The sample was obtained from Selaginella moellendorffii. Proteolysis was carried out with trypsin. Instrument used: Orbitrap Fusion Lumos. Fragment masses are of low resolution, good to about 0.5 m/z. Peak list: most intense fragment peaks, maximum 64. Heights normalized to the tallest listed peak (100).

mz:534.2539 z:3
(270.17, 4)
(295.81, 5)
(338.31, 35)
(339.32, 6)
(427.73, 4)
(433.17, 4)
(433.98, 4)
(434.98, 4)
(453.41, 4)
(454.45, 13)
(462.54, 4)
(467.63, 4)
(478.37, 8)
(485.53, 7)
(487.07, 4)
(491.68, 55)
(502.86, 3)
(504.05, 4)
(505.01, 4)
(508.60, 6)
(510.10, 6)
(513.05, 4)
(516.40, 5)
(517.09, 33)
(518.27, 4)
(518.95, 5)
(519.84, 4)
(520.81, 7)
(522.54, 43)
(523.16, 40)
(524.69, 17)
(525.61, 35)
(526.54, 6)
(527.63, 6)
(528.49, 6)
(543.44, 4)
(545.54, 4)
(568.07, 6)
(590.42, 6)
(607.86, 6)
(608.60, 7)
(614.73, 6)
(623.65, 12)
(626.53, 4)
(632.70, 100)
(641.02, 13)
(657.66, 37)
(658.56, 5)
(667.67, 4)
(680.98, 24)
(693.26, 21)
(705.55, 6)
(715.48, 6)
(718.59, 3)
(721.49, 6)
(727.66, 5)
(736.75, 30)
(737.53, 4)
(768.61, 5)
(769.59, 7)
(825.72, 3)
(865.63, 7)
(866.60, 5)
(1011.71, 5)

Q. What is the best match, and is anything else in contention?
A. (ac)-SSAVRPGAGADHDYR [99%]

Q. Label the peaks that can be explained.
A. y2 338.31, y14+++ 491.68, y11++ 607.86, b13-H2O++ or b13-NH3++ 623.65, b13++ 632.70, y12++ 657.66, y13++ 693.26, y14++ 736.75

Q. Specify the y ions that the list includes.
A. y2, y11, y12, y13 and y14.

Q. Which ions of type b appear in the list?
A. b13.

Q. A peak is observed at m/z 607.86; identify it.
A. m/z 607.86 is identified as y11++, representing the last 11 residues (RPGAGADHDYR), charge 2+.